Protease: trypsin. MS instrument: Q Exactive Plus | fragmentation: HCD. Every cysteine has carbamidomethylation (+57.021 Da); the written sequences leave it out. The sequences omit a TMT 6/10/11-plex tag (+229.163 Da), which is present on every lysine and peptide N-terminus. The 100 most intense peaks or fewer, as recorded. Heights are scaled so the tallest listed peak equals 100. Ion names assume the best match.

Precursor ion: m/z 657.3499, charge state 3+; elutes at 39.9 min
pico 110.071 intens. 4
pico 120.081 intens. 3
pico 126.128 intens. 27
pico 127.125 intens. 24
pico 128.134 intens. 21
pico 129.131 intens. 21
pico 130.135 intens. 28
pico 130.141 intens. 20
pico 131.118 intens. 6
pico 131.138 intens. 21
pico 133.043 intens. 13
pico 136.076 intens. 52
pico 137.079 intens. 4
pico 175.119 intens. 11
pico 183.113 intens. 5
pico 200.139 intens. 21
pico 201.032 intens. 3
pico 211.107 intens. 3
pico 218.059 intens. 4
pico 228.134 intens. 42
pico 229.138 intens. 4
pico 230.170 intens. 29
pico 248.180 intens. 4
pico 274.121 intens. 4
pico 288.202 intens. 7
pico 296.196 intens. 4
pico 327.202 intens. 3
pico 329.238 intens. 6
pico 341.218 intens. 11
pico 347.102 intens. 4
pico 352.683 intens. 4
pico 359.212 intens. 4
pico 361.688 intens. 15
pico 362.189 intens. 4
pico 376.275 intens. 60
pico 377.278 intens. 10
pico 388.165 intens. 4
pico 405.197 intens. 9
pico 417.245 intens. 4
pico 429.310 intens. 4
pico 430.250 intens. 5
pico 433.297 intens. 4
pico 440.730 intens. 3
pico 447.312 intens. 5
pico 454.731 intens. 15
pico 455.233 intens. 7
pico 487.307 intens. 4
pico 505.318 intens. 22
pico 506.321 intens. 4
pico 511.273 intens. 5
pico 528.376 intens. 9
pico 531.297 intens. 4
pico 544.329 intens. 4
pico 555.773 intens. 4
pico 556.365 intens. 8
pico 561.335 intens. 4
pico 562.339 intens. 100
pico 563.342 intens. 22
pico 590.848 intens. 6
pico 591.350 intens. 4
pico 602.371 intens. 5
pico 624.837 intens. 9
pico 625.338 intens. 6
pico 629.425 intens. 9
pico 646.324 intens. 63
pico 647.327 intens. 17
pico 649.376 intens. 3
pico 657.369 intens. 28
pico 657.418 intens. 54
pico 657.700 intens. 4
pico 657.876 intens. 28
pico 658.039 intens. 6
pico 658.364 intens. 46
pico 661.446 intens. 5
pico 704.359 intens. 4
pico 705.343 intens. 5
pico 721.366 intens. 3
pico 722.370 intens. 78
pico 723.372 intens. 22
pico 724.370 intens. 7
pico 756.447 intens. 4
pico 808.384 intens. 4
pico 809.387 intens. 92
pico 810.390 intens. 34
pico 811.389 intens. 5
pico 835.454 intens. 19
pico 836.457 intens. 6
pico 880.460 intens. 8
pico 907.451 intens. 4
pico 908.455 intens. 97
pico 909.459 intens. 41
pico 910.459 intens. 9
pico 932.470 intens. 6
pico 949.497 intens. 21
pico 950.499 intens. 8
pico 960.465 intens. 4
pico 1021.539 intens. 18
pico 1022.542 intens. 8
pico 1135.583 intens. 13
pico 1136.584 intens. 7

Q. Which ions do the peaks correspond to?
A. 376.275 y1, 505.318 y2, 562.339 y3, 722.370 y4, 361.688 y4²⁺, 835.454 y5, 949.497 y6, 359.212 b1, 430.250 b2, 531.297 b3, 646.324 b4, 809.387 b5, 908.455 b6, 1021.539 b7, 1135.583 b8, 487.307 y2-H2O, 544.329 y3-H2O, 704.359 y4-H2O, 705.343 y4-NH3, 352.683 y4-H2O²⁺, 932.470 y6-NH3, 880.460 a6, 200.139 internal IN-CO, 218.059 internal CG, 228.134 internal IN, 274.121 internal LC, 327.202 internal VIN, 341.218 internal INL, 347.102 internal CGE, 388.165 internal NLC, 133.043 immonium C(cam), 136.076 immonium Y, 230.170 cleaved tag, 126.128 reporter ion, 127.125 reporter ion, 128.134 reporter ion, 129.131 reporter ion, 130.135 reporter ion, 130.141 reporter ion, 131.138 reporter ion, 137.079 immonium Y isotope, 229.138 internal IN isotope, 362.189 y4²⁺ isotope, 377.278 y1 isotope, 506.321 y2 isotope, 563.342 y3 isotope, 647.327 b4 isotope, 723.372 y4 isotope, 724.370 y4 2nd isotope, 810.390 b5 isotope, 811.389 b5 2nd isotope, 836.457 y5 isotope, 909.459 b6 isotope, 910.459 b6 2nd isotope, 950.499 y6 isotope, 1022.542 b7 isotope, 1136.584 b8 isotope

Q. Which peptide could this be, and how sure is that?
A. EATDYVINLCGEK [99%]

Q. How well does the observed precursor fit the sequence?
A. Calc. m/z 657.3484, error +2.4 ppm.